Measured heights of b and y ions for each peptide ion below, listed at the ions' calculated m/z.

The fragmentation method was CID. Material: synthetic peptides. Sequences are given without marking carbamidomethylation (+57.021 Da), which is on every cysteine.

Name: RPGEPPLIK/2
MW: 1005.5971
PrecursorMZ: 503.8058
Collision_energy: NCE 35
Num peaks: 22
147.113 6 y(1)
254.161 7 b(2)
260.197 17 y(2)
269.143 3 b(5)++
284.197 2 y(5)++
311.183 2 b(3)
317.669 8 b(6)++
373.281 1 y(3)
374.211 16 b(7)++
377.229 1 y(7)++
425.755 2 y(8)++
430.753 22 b(8)++
440.225 64 b(4)
470.334 2 y(4)
537.278 8 b(5)
567.386 64 y(5)
634.331 1 b(6)
696.429 1 y(6)
747.415 100 b(7)
753.451 7 y(7)
850.503 17 y(8)
860.499 95 b(8)

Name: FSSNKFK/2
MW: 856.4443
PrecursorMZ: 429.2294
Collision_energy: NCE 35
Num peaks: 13
147.113 10 y(1)
235.108 27 b(2)
294.181 18 y(2)
312.179 14 y(5)++
355.695 35 y(6)++
356.177 35 b(6)++
422.276 6 y(3)
436.183 1 b(4)
536.319 11 y(4)
564.278 7 b(5)
623.351 100 y(5)
710.383 44 y(6)
711.346 37 b(6)

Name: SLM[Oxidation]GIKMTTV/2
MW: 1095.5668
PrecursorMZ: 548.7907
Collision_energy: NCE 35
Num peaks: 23
201.123 10 b(2)
219.134 21 y(2)
290.162 2 y(5)++
320.182 4 y(3)
323.683 1 b(6)++
348.159 21 b(3)
375.215 5 y(7)++
389.204 3 b(7)++
405.180 7 b(4)
439.727 16 b(8)++
448.733 100 y(8)++
451.222 6 y(4)
490.251 68 b(9)++
505.275 9 y(9)++
518.264 57 b(5)
579.317 65 y(5)
646.359 4 b(6)
692.401 8 y(6)
749.423 81 y(7)
777.400 13 b(7)
878.447 38 b(8)
896.458 42 y(8)
979.495 24 b(9)

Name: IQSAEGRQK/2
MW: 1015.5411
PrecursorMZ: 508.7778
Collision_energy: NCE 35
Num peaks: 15
147.113 5 y(1)
242.150 4 b(2)
275.171 1 y(2)
329.182 8 b(3)
388.206 50 y(7)++
400.219 7 b(4)
431.272 2 y(3)
488.294 10 y(4)
529.262 3 b(5)
617.337 5 y(5)
688.374 2 y(6)
742.384 1 b(7)
775.406 100 y(7)
870.443 7 b(8)
903.464 1 y(8)

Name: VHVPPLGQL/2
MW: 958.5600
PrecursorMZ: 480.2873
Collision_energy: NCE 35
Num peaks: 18
237.135 6 b(2)
260.160 4 y(2)
265.658 1 b(5)++
317.182 11 y(3)
322.200 2 b(6)++
336.203 31 b(3)
350.711 14 b(7)++
414.740 100 b(8)++
430.266 2 y(4)
433.256 2 b(4)
527.319 7 y(5)
530.309 2 b(5)
624.372 23 y(6)
643.393 50 b(6)
700.414 14 b(7)
723.440 4 y(7)
828.473 18 b(8)
860.499 1 y(8)

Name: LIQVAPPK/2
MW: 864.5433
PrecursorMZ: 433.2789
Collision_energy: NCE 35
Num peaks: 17
147.113 3 y(1)
206.631 1 y(4)++
227.175 31 b(2)
244.166 3 y(2)
256.166 1 y(5)++
320.195 26 y(6)++
341.218 61 y(3)
355.234 20 b(3)
376.737 3 y(7)++
412.255 16 y(4)
454.302 11 b(4)
511.324 25 y(5)
525.340 43 b(5)
622.392 7 b(6)
639.382 100 y(6)
719.445 2 b(7)
752.466 1 y(7)

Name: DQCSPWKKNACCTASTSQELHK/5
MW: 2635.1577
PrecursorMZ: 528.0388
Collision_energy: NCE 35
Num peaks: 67
147.113 1 y(1)
176.104 1 y(4)+++
199.132 11 y(3)++
244.093 62 b(2)
263.653 3 y(4)++
281.484 3 y(7)+++
284.172 14 y(2)
310.494 7 y(8)+++
327.682 9 y(5)++
334.173 6 y(9)+++
344.164 10 b(8)+++
367.856 8 y(10)+++
382.178 16 b(9)+++
397.256 28 y(3)
405.857 11 b(10)+++
421.200 8 y(11)+++
421.722 24 y(7)++
451.695 20 b(7)++
459.201 22 b(11)+++
465.238 49 y(8)++
491.155 47 b(4)
498.222 67 y(13)+++
500.757 92 y(9)++
512.544 79 b(12)+++
526.298 3 y(4)
536.236 10 y(14)+++
546.227 21 b(13)+++
551.280 55 y(10)++
569.906 63 b(14)+++
572.764 23 b(9)++
578.935 39 y(15)+++
588.208 49 b(5)
621.633 77 y(16)+++
631.296 100 y(11)++
632.599 68 b(16)+++
654.357 66 y(5)
661.610 52 b(17)+++
683.660 82 y(17)+++
688.298 18 b(11)++
704.296 35 b(18)+++
711.311 15 y(12)++
741.389 35 y(6)
745.021 18 y(19)+++
747.310 18 b(19)+++
768.313 11 b(12)++
774.288 8 b(6)
798.365 5 y(20)+++
803.851 11 y(14)++
818.837 12 b(13)++
830.691 5 b(21)+++
842.437 10 y(7)
854.355 18 b(14)++
897.871 5 b(15)++
902.383 2 b(7)
929.469 9 y(8)
948.395 3 b(16)++
1000.506 3 y(9)
1024.986 1 y(17)++
1030.477 1 b(8)
1055.941 2 b(18)++
1073.512 1 y(18)++
1101.553 1 y(10)
1120.462 1 b(19)++
1215.557 1 b(10)
1245.533 1 b(21)++
1261.584 1 y(11)
1492.652 1 y(13)

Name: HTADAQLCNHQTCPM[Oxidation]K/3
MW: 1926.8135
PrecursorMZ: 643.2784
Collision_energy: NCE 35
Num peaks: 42
196.104 1 y(3)++
213.093 1 b(4)++
239.114 17 b(2)
276.119 1 y(4)++
294.148 2 y(2)
310.151 2 b(3)
312.640 1 b(6)++
369.182 3 b(7)++
391.201 26 y(3)
425.178 11 b(4)
449.198 1 b(8)++
459.202 10 y(7)++
496.215 2 b(5)
506.219 1 b(9)++
516.224 6 y(8)++
551.232 17 y(4)
574.749 9 b(10)++
596.239 8 y(9)++
624.274 9 b(6)
638.778 7 b(11)++
652.279 11 y(5)
689.302 6 b(12)++
716.810 5 y(11)++
737.358 5 b(7)
752.329 39 y(12)++
769.317 24 b(13)++
780.338 13 y(6)
809.842 15 y(13)++
817.844 1 b(14)++
845.361 100 y(14)++
891.361 18 b(15)++
895.885 77 y(15)++
897.388 34 b(8)
917.397 5 y(7)
1011.431 6 b(9)
1031.440 4 y(8)
1148.490 1 b(10)
1191.470 3 y(9)
1276.549 1 b(11)
1304.554 1 y(10)
1377.596 1 b(12)
1537.627 1 b(13)